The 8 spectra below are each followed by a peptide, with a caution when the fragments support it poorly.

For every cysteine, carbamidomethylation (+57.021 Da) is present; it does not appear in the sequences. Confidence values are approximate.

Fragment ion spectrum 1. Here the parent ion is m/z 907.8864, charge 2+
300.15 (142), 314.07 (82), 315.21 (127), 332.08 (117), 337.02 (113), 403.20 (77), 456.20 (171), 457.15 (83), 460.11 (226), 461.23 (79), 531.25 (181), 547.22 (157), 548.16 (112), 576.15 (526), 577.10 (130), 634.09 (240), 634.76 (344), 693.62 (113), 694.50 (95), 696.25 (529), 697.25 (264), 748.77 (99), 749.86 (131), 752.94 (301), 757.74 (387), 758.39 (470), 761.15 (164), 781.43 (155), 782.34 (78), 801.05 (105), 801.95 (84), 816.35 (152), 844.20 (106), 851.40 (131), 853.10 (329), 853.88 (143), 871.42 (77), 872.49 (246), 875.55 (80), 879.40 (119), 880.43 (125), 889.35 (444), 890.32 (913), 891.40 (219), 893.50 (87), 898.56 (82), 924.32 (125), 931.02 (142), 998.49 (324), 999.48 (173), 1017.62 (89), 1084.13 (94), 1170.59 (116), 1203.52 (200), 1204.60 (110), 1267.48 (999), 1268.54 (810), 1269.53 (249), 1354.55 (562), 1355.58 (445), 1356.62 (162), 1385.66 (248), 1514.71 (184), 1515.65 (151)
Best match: LWCSPGDGCSYQVER picked at isotope +1
Probability: 0.99
Chemical formula: C76H112N22O26S2; Bond coverage: 8 of 14
Annotation:
300.15 142 b2+
314.07 82 n/a
315.21 127 n/a
332.08 117 n/a
337.02 113 n/a
403.20 77 y3+
456.20 171 n/a
457.15 83 n/a
460.11 226 b3+
461.23 79 b3+ M+1
531.25 181 y4+
547.22 157 b4+
548.16 112 n/a
576.15 526 n/a
577.10 130 n/a
634.09 240 n/a
634.76 344 y11++
693.62 113 n/a
694.50 95 n/a
696.25 529 n/a
697.25 264 n/a
748.77 99 n/a
749.86 131 n/a
752.94 301 n/a
757.74 387 y13++
758.39 470 n/a
761.15 164 n/a
781.43 155 y6+
782.34 78 y6+ M+1
801.05 105 n/a
801.95 84 n/a
816.35 152 b7+
844.20 106 n/a
851.40 131 n/a
853.10 329 n/a
853.88 143 n/a
871.42 77 n/a
872.49 246 n/a
875.55 80 n/a
879.40 119 n/a
880.43 125 n/a
889.35 444 n/a
890.32 913 n/a
891.40 219 n/a
893.50 87 n/a
898.56 82 prec-H2O++
924.32 125 y7-NH3+
931.02 142 n/a
998.49 324 y8+
999.48 173 y8+ M+1
1017.62 89 n/a
1084.13 94 n/a
1170.59 116 y10+
1203.52 200 n/a
1204.60 110 n/a
1267.48 999 y11+
1268.54 810 y11+ M+1
1269.53 249 n/a
1354.55 562 y12+
1355.58 445 y12+ M+1
1356.62 162 n/a
1385.66 248 n/a
1514.71 184 y13+
1515.65 151 y13+ M+1

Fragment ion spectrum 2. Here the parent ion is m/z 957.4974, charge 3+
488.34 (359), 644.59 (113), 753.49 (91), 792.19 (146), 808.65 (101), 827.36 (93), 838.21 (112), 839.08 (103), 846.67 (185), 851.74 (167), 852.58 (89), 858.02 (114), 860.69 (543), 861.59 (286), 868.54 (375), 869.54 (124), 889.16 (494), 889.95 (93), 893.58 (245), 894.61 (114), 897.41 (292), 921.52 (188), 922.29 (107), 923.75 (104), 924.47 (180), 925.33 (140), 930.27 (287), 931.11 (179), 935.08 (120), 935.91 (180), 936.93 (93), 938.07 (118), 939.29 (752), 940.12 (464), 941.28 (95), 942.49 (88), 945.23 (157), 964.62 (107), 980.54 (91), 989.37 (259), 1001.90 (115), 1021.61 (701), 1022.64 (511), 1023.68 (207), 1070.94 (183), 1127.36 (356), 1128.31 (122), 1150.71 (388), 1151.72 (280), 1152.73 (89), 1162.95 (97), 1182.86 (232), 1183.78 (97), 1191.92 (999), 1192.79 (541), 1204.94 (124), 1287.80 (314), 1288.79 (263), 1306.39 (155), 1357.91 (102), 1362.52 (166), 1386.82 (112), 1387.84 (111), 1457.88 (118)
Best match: RPAAEVEDAKTMIAVHWAYLEPMLK picked at isotope +1
Probability: 0.99
Chemical formula: C130H205N33O36S2; Bond coverage: 12 of 24
Annotation:
488.34 359 y4+
644.59 113 y10++ or y16+++
753.49 91 b7+
792.19 146 b15++
808.65 101 n/a
827.36 93 n/a
838.21 112 n/a
839.08 103 n/a
846.67 185 n/a
851.74 167 y14++ or b16-H2O++
852.58 89 n/a
858.02 114 n/a
860.69 543 b16++
861.59 286 n/a
868.54 375 b8+
869.54 124 b8+ M+1
889.16 494 n/a
889.95 93 n/a
893.58 245 y7+
894.61 114 y7+ M+1
897.41 292 n/a
921.52 188 b9-H2O+
922.29 107 n/a
923.75 104 n/a
924.47 180 n/a
925.33 140 n/a
930.27 287 n/a
931.11 179 n/a
935.08 120 n/a
935.91 180 n/a
936.93 93 n/a
938.07 118 n/a
939.29 752 n/a
940.12 464 n/a
941.28 95 n/a
942.49 88 n/a
945.23 157 n/a
964.62 107 y8+
980.54 91 n/a
989.37 259 b18++
1001.90 115 y17++
1021.61 701 n/a
1022.64 511 n/a
1023.68 207 n/a
1070.94 183 b19++
1127.36 356 b20++
1128.31 122 n/a
1150.71 388 y9+
1151.72 280 y9+ M+1
1152.73 89 n/a
1162.95 97 n/a
1182.86 232 b21-H2O++
1183.78 97 n/a
1191.92 999 b21++
1192.79 541 n/a
1204.94 124 n/a
1287.80 314 y10+
1288.79 263 y10+ M+1
1306.39 155 n/a
1357.91 102 n/a
1362.52 166 b24++
1386.82 112 y11+
1387.84 111 y11+ M+1
1457.88 118 y12+

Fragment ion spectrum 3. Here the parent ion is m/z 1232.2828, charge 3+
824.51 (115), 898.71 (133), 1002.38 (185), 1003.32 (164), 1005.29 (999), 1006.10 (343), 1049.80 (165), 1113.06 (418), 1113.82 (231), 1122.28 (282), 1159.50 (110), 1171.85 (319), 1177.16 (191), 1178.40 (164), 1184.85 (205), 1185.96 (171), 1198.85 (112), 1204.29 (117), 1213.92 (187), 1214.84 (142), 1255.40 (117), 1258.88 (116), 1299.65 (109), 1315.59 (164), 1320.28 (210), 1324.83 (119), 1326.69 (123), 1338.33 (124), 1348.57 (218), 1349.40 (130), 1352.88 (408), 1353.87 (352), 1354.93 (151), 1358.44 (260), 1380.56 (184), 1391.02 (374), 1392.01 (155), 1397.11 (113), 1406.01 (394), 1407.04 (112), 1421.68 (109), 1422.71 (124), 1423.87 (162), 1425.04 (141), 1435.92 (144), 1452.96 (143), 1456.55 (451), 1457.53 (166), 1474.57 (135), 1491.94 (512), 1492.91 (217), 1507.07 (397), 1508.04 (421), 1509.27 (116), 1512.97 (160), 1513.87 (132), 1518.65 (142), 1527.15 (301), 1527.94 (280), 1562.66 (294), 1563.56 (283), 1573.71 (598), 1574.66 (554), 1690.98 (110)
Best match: REIYFDPSQTTAAIVTCGGLCPGLN[+0.9840]DVVQGLVNK picked at isotope +1
Probability: 0.30
Alternative assignments: REIYFDPSQ[+0.9840]TTAAIVTCGGLCPGLNDVVQGLVNK picked at isotope +1 - 0.10; REIYFDPSQTTAAIVTCGGLCPGLNDVVQGLVN[+0.9840]K picked at isotope +1 - 0.05; REIYFDPSQTTAAIVTCGGLCPGLNDVVQGLVNK picked at isotope +2 - 0.05
Annotation (first sequence):
824.51 115 b6+
898.71 133 n/a
1002.38 185 n/a
1003.32 164 n/a
1005.29 999 n/a
1006.10 343 n/a
1049.80 165 n/a
1113.06 418 n/a
1113.82 231 n/a
1122.28 282 n/a
1159.50 110 n/a
1171.85 319 n/a
1177.16 191 n/a
1178.40 164 n/a
1184.85 205 n/a
1185.96 171 n/a
1198.85 112 n/a
1204.29 117 n/a
1213.92 187 n/a
1214.84 142 n/a
1255.40 117 n/a
1258.88 116 n/a
1299.65 109 n/a
1315.59 164 n/a
1320.28 210 n/a
1324.83 119 n/a
1326.69 123 n/a
1338.33 124 n/a
1348.57 218 n/a
1349.40 130 n/a
1352.88 408 n/a
1353.87 352 n/a
1354.93 151 n/a
1358.44 260 n/a
1380.56 184 n/a
1391.02 374 n/a
1392.01 155 n/a
1397.11 113 n/a
1406.01 394 n/a
1407.04 112 n/a
1421.68 109 n/a
1422.71 124 n/a
1423.87 162 n/a
1425.04 141 n/a
1435.92 144 y28++
1452.96 143 n/a
1456.55 451 n/a
1457.53 166 n/a
1474.57 135 n/a
1491.94 512 n/a
1492.91 217 n/a
1507.07 397 n/a
1508.04 421 n/a
1509.27 116 n/a
1512.97 160 n/a
1513.87 132 n/a
1518.65 142 b28++
1527.15 301 n/a
1527.94 280 n/a
1562.66 294 n/a
1563.56 283 n/a
1573.71 598 b29-H2O++
1574.66 554 n/a
1690.98 110 n/a

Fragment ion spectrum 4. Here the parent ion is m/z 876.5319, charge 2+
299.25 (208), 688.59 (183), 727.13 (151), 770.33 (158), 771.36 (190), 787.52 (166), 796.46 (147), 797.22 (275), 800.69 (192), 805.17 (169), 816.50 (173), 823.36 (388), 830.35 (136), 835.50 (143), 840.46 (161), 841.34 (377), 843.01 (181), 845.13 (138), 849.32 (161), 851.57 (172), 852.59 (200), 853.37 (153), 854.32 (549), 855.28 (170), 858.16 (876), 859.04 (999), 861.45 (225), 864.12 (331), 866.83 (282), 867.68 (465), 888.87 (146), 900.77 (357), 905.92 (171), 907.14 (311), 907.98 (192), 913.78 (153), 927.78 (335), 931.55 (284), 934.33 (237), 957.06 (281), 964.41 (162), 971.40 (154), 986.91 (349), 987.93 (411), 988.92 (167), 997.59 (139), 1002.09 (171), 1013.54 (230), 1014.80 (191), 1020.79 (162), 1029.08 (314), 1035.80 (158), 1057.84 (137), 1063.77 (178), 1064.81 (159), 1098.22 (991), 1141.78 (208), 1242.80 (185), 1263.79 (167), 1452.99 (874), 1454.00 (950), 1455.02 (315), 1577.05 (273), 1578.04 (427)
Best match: AARPLTQLLVSLLAER picked at isotope +1
Probability: 0.99
Chemical formula: C78H139N23O22; Bond coverage: 10 of 15
Annotation:
299.25 208 b3+
688.59 183 y6+
727.13 151 y13++
770.33 158 n/a
771.36 190 n/a
787.52 166 y7+
796.46 147 n/a
797.22 275 n/a
800.69 192 n/a
805.17 169 y14++
816.50 173 n/a
823.36 388 n/a
830.35 136 n/a
835.50 143 n/a
840.46 161 n/a
841.34 377 n/a
843.01 181 n/a
845.13 138 n/a
849.32 161 n/a
851.57 172 b8+
852.59 200 n/a
853.37 153 n/a
854.32 549 n/a
855.28 170 n/a
858.16 876 n/a
859.04 999 n/a
861.45 225 n/a
864.12 331 n/a
866.83 282 n/a
867.68 465 n/a
888.87 146 n/a
900.77 357 y8+
905.92 171 n/a
907.14 311 n/a
907.98 192 n/a
913.78 153 n/a
927.78 335 n/a
931.55 284 n/a
934.33 237 n/a
957.06 281 n/a
964.41 162 n/a
971.40 154 n/a
986.91 349 n/a
987.93 411 n/a
988.92 167 n/a
997.59 139 n/a
1002.09 171 n/a
1013.54 230 y9+
1014.80 191 n/a
1020.79 162 n/a
1029.08 314 n/a
1035.80 158 a10+
1057.84 137 n/a
1063.77 178 b10+
1064.81 159 n/a
1098.22 991 n/a
1141.78 208 y10+
1242.80 185 y11+
1263.79 167 b12+
1452.99 874 y13+
1454.00 950 y13+ M+1
1455.02 315 n/a
1577.05 273 b15+
1578.04 427 n/a

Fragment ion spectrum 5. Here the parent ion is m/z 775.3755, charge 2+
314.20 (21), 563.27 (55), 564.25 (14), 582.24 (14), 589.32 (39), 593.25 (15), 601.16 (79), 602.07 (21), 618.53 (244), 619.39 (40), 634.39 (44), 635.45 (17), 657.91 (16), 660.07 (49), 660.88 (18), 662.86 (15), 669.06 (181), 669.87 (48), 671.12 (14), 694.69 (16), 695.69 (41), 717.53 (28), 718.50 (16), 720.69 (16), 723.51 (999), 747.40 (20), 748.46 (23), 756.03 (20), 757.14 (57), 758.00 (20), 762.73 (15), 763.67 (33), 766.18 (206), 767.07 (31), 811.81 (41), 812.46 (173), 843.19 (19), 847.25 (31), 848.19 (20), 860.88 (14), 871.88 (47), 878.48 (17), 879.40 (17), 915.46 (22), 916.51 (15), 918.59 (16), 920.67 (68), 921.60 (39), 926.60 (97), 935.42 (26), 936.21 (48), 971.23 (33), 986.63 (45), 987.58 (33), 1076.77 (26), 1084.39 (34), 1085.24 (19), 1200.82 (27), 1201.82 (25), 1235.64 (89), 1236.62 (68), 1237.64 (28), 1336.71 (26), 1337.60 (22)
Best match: VLTPEMMLAGDSER picked at isotope +1
Probability: 0.80
Annotation:
314.20 21 b3+
563.27 55 y5+
564.25 14 y5+ M+1
582.24 14 n/a
589.32 39 n/a
593.25 15 n/a
601.16 79 n/a
602.07 21 n/a
618.53 244 y11++
619.39 40 n/a
634.39 44 y6+
635.45 17 y6+ M+1
657.91 16 n/a
660.07 49 n/a
660.88 18 n/a
662.86 15 n/a
669.06 181 y12++
669.87 48 n/a
671.12 14 n/a
694.69 16 n/a
695.69 41 n/a
717.53 28 n/a
718.50 16 n/a
720.69 16 n/a
723.51 999 n/a
747.40 20 y7+
748.46 23 n/a
756.03 20 n/a
757.14 57 n/a
758.00 20 n/a
762.73 15 n/a
763.67 33 n/a
766.18 206 prec-H2O++
767.07 31 n/a
811.81 41 n/a
812.46 173 n/a
843.19 19 n/a
847.25 31 n/a
848.19 20 n/a
860.88 14 n/a
871.88 47 n/a
878.48 17 n/a
879.40 17 n/a
915.46 22 b8+
916.51 15 b8+ M+1
918.59 16 n/a
920.67 68 n/a
921.60 39 n/a
926.60 97 n/a
935.42 26 n/a
936.21 48 n/a
971.23 33 n/a
986.63 45 b9+
987.58 33 b9+ M+1
1076.77 26 n/a
1084.39 34 n/a
1085.24 19 n/a
1200.82 27 n/a
1201.82 25 n/a
1235.64 89 y11+
1236.62 68 y11+ M+1
1237.64 28 n/a
1336.71 26 y12+
1337.60 22 y12+ M+1

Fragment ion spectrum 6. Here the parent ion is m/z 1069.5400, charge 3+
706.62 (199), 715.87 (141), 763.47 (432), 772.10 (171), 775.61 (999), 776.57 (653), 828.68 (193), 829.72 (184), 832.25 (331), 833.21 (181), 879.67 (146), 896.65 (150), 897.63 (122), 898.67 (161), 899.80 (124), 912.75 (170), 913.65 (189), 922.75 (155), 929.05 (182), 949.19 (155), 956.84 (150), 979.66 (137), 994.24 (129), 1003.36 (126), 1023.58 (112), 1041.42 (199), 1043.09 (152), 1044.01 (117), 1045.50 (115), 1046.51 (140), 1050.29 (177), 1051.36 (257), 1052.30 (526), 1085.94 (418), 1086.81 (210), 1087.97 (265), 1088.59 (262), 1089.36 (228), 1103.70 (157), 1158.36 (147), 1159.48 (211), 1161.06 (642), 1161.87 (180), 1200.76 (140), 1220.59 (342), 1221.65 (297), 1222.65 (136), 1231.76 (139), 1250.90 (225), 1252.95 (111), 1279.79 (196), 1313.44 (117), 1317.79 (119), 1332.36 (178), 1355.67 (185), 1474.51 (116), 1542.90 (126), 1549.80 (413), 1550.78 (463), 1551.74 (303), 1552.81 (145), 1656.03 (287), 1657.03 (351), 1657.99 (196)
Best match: FISLINSNPTIQTLLPMTPMGELCDVDGK picked at isotope +2
Probability: 0.55
Annotation:
706.62 199 n/a
715.87 141 n/a
763.47 432 n/a
772.10 171 b14++
775.61 999 y14++ or b7+
776.57 653 n/a
828.68 193 b15++
829.72 184 n/a
832.25 331 y15++
833.21 181 n/a
879.67 146 n/a
896.65 150 n/a
897.63 122 n/a
898.67 161 n/a
899.80 124 n/a
912.75 170 n/a
913.65 189 n/a
922.75 155 n/a
929.05 182 n/a
949.19 155 n/a
956.84 150 n/a
979.66 137 n/a
994.24 129 n/a
1003.36 126 y18++
1023.58 112 n/a
1041.42 199 n/a
1043.09 152 n/a
1044.01 117 n/a
1045.50 115 n/a
1046.51 140 n/a
1050.29 177 n/a
1051.36 257 n/a
1052.30 526 n/a
1085.94 418 n/a
1086.81 210 n/a
1087.97 265 n/a
1088.59 262 n/a
1089.36 228 n/a
1103.70 157 n/a
1158.36 147 n/a
1159.48 211 n/a
1161.06 642 n/a
1161.87 180 n/a
1200.76 140 b11+
1220.59 342 y11+
1221.65 297 y11+ M+1
1222.65 136 n/a
1231.76 139 n/a
1250.90 225 n/a
1252.95 111 n/a
1279.79 196 n/a
1313.44 117 n/a
1317.79 119 n/a
1332.36 178 n/a
1355.67 185 n/a
1474.51 116 n/a
1542.90 126 b14+
1549.80 413 y14+
1550.78 463 y14+ M+1
1551.74 303 n/a
1552.81 145 n/a
1656.03 287 b15+
1657.03 351 b15+ M+1
1657.99 196 n/a

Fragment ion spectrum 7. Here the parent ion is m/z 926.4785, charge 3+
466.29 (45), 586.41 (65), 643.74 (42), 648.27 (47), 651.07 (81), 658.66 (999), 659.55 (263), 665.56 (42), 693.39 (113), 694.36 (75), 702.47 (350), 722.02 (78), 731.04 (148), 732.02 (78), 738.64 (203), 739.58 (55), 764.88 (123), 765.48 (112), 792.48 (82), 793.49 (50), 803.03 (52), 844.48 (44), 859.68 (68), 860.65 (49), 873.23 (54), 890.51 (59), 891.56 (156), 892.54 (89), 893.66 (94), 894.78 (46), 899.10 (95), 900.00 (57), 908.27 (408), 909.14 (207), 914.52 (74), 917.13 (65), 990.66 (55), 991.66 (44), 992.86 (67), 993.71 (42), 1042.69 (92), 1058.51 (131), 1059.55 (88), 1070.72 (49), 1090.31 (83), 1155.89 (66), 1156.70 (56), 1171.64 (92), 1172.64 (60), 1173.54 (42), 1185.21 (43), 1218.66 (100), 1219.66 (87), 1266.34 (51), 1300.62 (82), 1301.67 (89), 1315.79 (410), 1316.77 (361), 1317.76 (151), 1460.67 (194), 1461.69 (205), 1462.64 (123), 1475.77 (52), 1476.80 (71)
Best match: KETCEPVTIIECPPMVVVGAVGYVK picked at isotope +2
Probability: 0.99
Chemical formula: C123H203N29O37S3; Bond coverage: 13 of 24
Annotation:
466.29 45 y4+
586.41 65 b10++
643.74 42 n/a
648.27 47 b5+
651.07 81 b11++
658.66 999 y13++
659.55 263 n/a
665.56 42 n/a
693.39 113 y7+
694.36 75 n/a
702.47 350 n/a
722.02 78 n/a
731.04 148 b12++
732.02 78 n/a
738.64 203 y14++
739.58 55 n/a
764.88 123 n/a
765.48 112 n/a
792.48 82 y8+
793.49 50 y8+ M+1
803.03 52 y15++
844.48 44 b7+
859.68 68 y16++
860.65 49 n/a
873.23 54 n/a
890.51 59 n/a
891.56 156 y9+
892.54 89 y9+ M+1
893.66 94 b15++
894.78 46 n/a
899.10 95 n/a
900.00 57 n/a
908.27 408 n/a
909.14 207 n/a
914.52 74 n/a
917.13 65 n/a
990.66 55 y10+
991.66 44 y10+ M+1
992.86 67 n/a
993.71 42 n/a
1042.69 92 n/a
1058.51 131 b9+
1059.55 88 b9+ M+1
1070.72 49 b19++
1090.31 83 n/a
1155.89 66 n/a
1156.70 56 n/a
1171.64 92 b10+
1172.64 60 b10+ M+1
1173.54 42 n/a
1185.21 43 n/a
1218.66 100 y12+
1219.66 87 y12+ M+1
1266.34 51 n/a
1300.62 82 b11+
1301.67 89 n/a
1315.79 410 y13+
1316.77 361 y13+ M+1
1317.76 151 n/a
1460.67 194 b12+
1461.69 205 b12+ M+1
1462.64 123 n/a
1475.77 52 y14+
1476.80 71 n/a

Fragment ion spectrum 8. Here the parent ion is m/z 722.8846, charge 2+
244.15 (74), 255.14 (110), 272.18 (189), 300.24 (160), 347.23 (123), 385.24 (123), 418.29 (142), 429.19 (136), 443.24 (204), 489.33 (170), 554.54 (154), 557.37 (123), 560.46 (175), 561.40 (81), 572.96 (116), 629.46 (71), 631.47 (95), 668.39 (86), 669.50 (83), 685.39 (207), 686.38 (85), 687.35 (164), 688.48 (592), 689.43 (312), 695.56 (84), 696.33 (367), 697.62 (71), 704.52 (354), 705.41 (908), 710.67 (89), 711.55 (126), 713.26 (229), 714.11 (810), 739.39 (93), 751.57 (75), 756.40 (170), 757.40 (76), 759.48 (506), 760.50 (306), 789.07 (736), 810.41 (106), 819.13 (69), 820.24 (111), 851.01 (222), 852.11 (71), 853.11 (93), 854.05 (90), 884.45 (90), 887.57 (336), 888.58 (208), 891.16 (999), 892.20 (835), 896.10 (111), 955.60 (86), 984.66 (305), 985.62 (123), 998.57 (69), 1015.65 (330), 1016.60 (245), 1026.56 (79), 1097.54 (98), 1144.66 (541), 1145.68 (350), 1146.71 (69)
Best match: WLEQQAGAAAASLK picked at isotope +1
Probability: 0.99
Chemical formula: C64H102N18O20; Bond coverage: 11 of 13
Annotation:
244.15 74 n/a
255.14 110 n/a
272.18 189 a2+
300.24 160 b2+
347.23 123 y3+
385.24 123 n/a
418.29 142 y4+
429.19 136 b3+
443.24 204 n/a
489.33 170 y5+
554.54 154 n/a
557.37 123 b4+
560.46 175 y6+
561.40 81 y6+ M+1
572.96 116 y12++
629.46 71 y13++
631.47 95 y7+
668.39 86 b5-NH3+
669.50 83 n/a
685.39 207 b5+
686.38 85 b5+ M+1
687.35 164 n/a
688.48 592 y8+
689.43 312 y8+ M+1
695.56 84 n/a
696.33 367 n/a
697.62 71 n/a
704.52 354 n/a
705.41 908 n/a
710.67 89 n/a
711.55 126 n/a
713.26 229 n/a
714.11 810 n/a
739.39 93 b6-NH3+
751.57 75 n/a
756.40 170 b6+
757.40 76 b6+ M+1
759.48 506 y9+
760.50 306 y9+ M+1
789.07 736 n/a
810.41 106 n/a
819.13 69 n/a
820.24 111 n/a
851.01 222 n/a
852.11 71 n/a
853.11 93 n/a
854.05 90 n/a
884.45 90 b8+
887.57 336 y10+
888.58 208 y10+ M+1
891.16 999 n/a
892.20 835 n/a
896.10 111 n/a
955.60 86 b9+
984.66 305 n/a
985.62 123 n/a
998.57 69 n/a
1015.65 330 y11+
1016.60 245 y11+ M+1
1026.56 79 b10+
1097.54 98 b11+
1144.66 541 y12+
1145.68 350 y12+ M+1
1146.71 69 n/a

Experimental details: The material is from Chlamydomonas reinhardtii. Digestion: trypsin. Expect fragment mass errors of up to 0.5 m/z.